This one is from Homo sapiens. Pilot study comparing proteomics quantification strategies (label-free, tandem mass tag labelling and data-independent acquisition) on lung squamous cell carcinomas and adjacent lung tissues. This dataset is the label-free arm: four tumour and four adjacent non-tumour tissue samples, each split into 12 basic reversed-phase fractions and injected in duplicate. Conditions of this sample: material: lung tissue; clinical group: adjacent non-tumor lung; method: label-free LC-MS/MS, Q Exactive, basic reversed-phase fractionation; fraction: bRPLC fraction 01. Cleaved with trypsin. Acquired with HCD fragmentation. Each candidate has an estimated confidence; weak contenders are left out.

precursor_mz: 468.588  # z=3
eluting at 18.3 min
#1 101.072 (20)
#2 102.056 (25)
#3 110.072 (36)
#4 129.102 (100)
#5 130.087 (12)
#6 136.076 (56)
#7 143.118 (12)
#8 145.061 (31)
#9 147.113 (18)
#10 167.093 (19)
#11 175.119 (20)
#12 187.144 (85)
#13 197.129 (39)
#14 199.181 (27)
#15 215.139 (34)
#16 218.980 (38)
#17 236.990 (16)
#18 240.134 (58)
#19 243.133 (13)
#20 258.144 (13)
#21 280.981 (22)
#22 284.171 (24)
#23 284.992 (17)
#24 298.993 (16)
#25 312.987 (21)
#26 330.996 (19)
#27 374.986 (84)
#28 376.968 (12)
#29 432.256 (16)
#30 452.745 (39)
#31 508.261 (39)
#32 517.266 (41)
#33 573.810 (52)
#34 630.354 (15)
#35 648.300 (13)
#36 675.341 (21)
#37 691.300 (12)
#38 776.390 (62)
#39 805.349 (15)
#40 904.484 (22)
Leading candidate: (carb)-TLIEKTNEERK - high
PTMs: carbamylation on the N-terminus | Formula: C58H102N18O22 | Monoisotopic mass: 1402.7416 Da | Bonds covered: 8 of 10 | Stretches of unproven order: N7-E8, E9-R10
Ions assigned:
#1 101.072 (20) [?]
#2 102.056 (25) [imm E]
#3 110.072 (36) [?]
#4 129.102 (100) [y1-18]
#5 130.087 (12) [y1-17]
#6 136.076 (56) [?]
#7 143.118 (12) [?]
#8 145.061 (31) [b1]
#9 147.113 (18) [y1]
#10 167.093 (19) [?]
#11 175.119 (20) [?]
#12 187.144 (85) [?]
#13 197.129 (39) [?]
#14 199.181 (27) [?]
#15 215.139 (34) [?]
#16 218.980 (38) [?]
#17 236.990 (16) [?]
#18 240.134 (58) [b2-18]
#19 243.133 (13) [?]
#20 258.144 (13) [b2]
#21 280.981 (22) [?]
#22 284.171 (24) [?]
#23 284.992 (17) [?]
#24 298.993 (16) [?]
#25 312.987 (21) [?]
#26 330.996 (19) [?]
#27 374.986 (84) [?]
#28 376.968 (12) [?]
#29 432.256 (16) [y3]
#30 452.745 (39) [y7^2+]
#31 508.261 (39) [y8-18^2+]
#32 517.266 (41) [y8^2+]
#33 573.810 (52) [y9^2+]
#34 630.354 (15) [y10^2+]
#35 648.300 (13) [?]
#36 675.341 (21) [y5]
#37 691.300 (12) [?]
#38 776.390 (62) [y6]
#39 805.349 (15) [?]
#40 904.484 (22) [y7]